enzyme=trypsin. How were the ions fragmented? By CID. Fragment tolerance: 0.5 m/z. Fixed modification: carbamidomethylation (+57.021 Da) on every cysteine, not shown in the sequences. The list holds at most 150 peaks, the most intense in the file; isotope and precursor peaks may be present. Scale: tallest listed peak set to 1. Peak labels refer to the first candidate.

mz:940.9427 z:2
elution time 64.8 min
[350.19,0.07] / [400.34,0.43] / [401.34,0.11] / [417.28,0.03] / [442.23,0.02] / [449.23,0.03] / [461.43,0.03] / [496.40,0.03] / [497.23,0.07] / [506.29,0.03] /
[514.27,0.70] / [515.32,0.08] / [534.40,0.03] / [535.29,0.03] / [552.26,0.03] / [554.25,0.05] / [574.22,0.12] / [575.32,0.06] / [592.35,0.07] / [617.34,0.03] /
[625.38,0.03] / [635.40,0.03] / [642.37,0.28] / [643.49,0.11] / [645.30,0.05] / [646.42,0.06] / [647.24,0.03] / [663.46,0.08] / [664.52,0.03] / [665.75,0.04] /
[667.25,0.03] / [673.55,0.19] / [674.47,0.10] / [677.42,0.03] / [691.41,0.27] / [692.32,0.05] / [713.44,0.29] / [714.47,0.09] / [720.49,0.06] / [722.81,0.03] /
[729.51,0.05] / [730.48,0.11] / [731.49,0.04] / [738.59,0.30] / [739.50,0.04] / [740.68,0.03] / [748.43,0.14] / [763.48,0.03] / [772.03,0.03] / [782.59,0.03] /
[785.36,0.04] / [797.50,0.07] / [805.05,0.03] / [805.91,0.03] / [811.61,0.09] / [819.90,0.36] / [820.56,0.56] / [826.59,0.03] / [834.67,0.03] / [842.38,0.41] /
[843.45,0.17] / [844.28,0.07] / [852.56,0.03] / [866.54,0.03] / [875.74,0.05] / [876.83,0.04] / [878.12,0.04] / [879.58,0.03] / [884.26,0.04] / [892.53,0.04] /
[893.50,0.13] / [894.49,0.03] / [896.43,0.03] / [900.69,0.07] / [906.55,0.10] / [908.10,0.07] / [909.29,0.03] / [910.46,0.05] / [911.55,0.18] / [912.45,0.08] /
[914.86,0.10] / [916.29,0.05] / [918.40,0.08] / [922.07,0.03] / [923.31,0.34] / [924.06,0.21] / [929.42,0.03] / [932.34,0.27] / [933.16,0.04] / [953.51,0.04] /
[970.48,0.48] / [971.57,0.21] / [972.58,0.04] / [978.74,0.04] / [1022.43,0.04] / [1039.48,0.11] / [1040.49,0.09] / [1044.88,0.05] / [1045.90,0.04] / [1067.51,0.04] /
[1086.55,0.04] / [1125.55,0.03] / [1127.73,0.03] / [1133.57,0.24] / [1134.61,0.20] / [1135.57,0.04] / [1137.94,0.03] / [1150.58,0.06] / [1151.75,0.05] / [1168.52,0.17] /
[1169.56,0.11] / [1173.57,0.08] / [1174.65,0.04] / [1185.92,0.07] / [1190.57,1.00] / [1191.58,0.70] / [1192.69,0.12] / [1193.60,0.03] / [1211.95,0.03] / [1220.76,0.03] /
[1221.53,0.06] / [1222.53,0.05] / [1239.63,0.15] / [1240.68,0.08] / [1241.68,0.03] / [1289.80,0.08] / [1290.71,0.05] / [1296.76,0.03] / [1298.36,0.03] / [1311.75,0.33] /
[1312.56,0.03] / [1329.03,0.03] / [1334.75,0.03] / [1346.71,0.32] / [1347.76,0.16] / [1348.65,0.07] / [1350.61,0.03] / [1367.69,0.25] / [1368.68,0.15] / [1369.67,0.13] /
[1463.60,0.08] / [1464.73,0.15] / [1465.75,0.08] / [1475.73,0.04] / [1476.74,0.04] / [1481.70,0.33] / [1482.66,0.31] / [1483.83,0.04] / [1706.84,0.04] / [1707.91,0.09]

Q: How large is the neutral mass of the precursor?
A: The m/z less the proton mass (1.00728), all multiplied by 2, is 1879.871 Da.

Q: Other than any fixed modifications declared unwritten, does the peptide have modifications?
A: None.

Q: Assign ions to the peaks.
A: 400.34 y3 +PQR, 514.27 y4 +N, 642.37 y5 +Q, 713.44 y6 +A, 842.38 y7 +E, 970.48 y8 +Q, 1133.57 y9 +Y, 1190.57 y10 +G, 1289.80 y11 +V, 1346.71 y12 +G, 1475.73 y13 +E, 738.59 y13^2, 819.90 y14^2 +Y, 535.29 b4, 592.35 b5 +G, 691.41 b6 +V, 748.43 b7 +G, 911.55 b8 +Y, 1039.48 b9 +Q, 1168.52 b10 +E, 1239.63 b11 +A, 1367.69 b12 +Q, 1481.70 b13 +N, 1706.84 b15 +PQ, 625.38 y5-17, 953.51 y8-17, 1173.57 y10-17, 574.22 b5-18, 730.48 b7-18, 893.50 b8-18, 1022.43 b9-17, 1150.58 b10-18, 1221.53 b11-18, 1350.61 b12-17, 1463.60 b13-18, 1464.73 b13-17, 663.46 a6, 720.49 a7, 401.34 y3+i, 515.32 y4+i, 643.49 y5+i, 692.32 b6+i, 714.47 y6+i, 731.49 b7-18+i, 843.45 y7+i, 894.49 b8-18+i, 912.45 b8+i, 971.57 y8+i, 1040.49 b9+i, 1134.61 y9+i, 1151.75 b10-18+i, 1169.56 b10+i, 1174.65 y10-17+i, 1191.58 y10+i, 1240.68 b11+i, 1290.71 y11+i, 1347.76 y12+i, 1368.68 b12+i, 1465.75 b13-17+i, 1476.74 y13+i, 1482.66 b13+i

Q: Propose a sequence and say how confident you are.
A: EIYEGVGYQEAQNPQR (secure)

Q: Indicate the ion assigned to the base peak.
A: m/z 1190.57: y10, the last 10 residues (GYQEAQNPQR), charge 1+.

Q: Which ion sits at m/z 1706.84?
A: The ion b15 gives the peak at m/z 1706.84; it corresponds to the first 15 residues (EIYEGVGYQEAQNPQ), charge 1+.

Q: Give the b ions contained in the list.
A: b4, b5, b6, b7, b8, b9, b10, b11, b12, b13 and b15.

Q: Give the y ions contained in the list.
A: y3, y4, y5, y6, y7, y8, y9, y10, y11, y12, y13 and y14.